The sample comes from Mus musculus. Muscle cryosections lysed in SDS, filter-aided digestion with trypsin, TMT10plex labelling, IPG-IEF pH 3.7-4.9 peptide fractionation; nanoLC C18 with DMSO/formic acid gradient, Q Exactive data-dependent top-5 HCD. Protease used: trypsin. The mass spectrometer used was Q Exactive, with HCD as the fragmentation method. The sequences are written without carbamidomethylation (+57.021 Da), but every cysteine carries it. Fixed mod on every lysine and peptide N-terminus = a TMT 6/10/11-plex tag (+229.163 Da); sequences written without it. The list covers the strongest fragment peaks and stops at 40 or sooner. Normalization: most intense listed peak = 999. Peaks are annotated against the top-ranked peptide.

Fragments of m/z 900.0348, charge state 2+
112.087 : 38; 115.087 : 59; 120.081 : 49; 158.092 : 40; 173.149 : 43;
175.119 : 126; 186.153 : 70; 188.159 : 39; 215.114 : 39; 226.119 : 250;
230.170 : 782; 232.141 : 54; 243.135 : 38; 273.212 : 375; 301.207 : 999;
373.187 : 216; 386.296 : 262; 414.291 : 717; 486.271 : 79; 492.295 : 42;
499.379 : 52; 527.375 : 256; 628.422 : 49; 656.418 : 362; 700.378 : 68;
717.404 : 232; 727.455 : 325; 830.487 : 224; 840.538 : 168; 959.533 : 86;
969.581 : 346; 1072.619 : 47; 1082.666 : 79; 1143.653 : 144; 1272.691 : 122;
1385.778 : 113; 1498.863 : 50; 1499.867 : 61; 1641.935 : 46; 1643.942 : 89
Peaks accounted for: 175.119 (y1), 232.141 (y2), 492.295 (y4), 717.404 (y6), 830.487 (y7), 959.533 (y8), 1072.619 (y9), 1143.653 (y10), 1272.691 (y11), 1385.778 (y12), 1498.863 (y13), 301.207 (b1), 414.291 (b2), 527.375 (b3), 656.418 (b4), 727.455 (b5), 840.538 (b6), 969.581 (b7), 1082.666 (b8), 158.092 (y1-NH3), 215.114 (y2-NH3), 700.378 (y6-NH3), 273.212 (a1), 386.296 (a2), 499.379 (a3), 628.422 (a4), 226.119 (int(PQ)), 243.135 (int(IE)), 373.187 (int(PQF)), 486.271 (int(IPQF)), 112.087 (imm(R-NH3)), 120.081 (imm(F)), 230.170 (intact tag), 1499.867 (y13 13C)
Suggested sequence: AIIEAIEIPQFIGR (very high, 99%)
Theoretical neutral mass: 1798.0556 Da | Error: -0.3 ppm | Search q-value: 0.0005 | From protein: Isoform 2 of Pikachurin (Egflam, Q4VBE4-2) | Neutral mass: 1798.055 Da